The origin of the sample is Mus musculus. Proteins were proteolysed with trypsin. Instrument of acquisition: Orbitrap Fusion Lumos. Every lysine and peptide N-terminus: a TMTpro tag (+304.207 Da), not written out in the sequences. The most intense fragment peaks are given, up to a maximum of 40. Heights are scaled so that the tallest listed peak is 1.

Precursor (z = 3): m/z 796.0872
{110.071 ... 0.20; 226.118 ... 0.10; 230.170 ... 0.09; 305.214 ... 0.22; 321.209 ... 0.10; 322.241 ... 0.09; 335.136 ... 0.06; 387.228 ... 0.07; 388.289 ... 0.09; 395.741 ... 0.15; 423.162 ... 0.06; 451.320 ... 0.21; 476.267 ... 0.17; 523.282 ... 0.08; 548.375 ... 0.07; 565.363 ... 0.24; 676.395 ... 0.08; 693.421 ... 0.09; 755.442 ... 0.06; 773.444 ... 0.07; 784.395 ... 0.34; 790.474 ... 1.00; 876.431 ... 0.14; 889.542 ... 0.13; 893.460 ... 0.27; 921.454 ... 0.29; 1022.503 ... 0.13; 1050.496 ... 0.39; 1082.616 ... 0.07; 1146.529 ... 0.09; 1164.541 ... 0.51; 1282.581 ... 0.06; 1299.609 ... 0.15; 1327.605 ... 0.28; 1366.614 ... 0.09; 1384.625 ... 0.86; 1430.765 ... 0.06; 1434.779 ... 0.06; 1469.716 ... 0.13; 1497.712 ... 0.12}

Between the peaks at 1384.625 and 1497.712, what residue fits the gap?
Gap: 113.087 | Match: leucine or isoleucine (L/I) | Residue mass: 113.084

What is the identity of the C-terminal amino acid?
Lysine, written K.

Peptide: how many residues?
Its length is 14 residues.

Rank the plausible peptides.
#1 W[Dioxidation]FNHENYGLVPQNK, very likely, 90%

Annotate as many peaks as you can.
110.07 (immonium H), 226.12 (int(PQ)), 305.21 (intact tag), 335.14 (int(NYG)), 387.23 (y4-NH3++), 395.74 (y4++), 451.32 (y1), 523.28 (b1), 565.36 (y2), 676.40 (y3-NH3), 693.42 (y3), 773.44 (y4-NH3), 784.40 (b3), 790.47 (y4), 889.54 (y5), 893.46 (a4), 921.45 (b4), 1022.50 (a5), 1050.50 (b5), 1146.53 (b6-H2O), 1164.54 (b6), 1299.61 (a7), 1327.61 (b7), 1366.61 (b8-H2O), 1384.63 (b8), 1469.72 (a9), 1497.71 (b9)

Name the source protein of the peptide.
Dimethylaniline monooxygenase [N-oxide-forming] 2 (Fmo2, Q8K2I3), residues 263 to 276.

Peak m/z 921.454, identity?
Peak at m/z 921.454, assigned b4: the first 4 residues (WFNH), charge 1+.

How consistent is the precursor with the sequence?
That is an error of +1.5 ppm, since the calculated m/z is 796.0860.

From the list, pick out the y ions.
y1, y2, y3, y4 and y5.